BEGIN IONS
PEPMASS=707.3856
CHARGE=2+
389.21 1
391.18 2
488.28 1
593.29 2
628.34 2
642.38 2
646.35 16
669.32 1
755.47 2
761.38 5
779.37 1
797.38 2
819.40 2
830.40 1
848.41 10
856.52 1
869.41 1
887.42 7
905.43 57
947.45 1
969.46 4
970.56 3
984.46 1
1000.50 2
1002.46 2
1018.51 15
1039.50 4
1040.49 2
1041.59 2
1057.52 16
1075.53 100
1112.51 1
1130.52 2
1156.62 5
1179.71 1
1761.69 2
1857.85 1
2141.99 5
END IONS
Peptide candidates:
#1 GSIDANTIIGDPIK (prob. 90%)
Modifications: none
Mass error: +3.9 ppm
Bonds covered: 7 of 13
Residues the ladder does not order: G1-I3, I9-D11, P12-K14
Ion assignments:
- 642.38: y6
- 755.47: y7
- 856.52: y8
- 970.56: y9
- 1039.50: b11-H2O
- 1040.49: b11-NH3
- 1041.59: y10
- 1057.52: b11
- 1156.62: y11

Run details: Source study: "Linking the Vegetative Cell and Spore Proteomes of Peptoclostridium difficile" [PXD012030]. Species: Clostridioides difficile 630. Bead-beating lysis, reduction/alkylation, Lys-C/trypsin digestion, C18 desalting, ZIC-HILIC fractionation into 10 fractions; nanoLC C18 (120 min gradient) on Apex Ultra 7 T FT-ICR, data-dependent MS/MS; 15N metabolic labelling of vegetative cells. Conditions of this sample: strain: 630; method: 15N metabolic labelling; ZIC-HILIC fractionation; nanoLC FT-ICR MS/MS. Digestion enzyme: trypsin.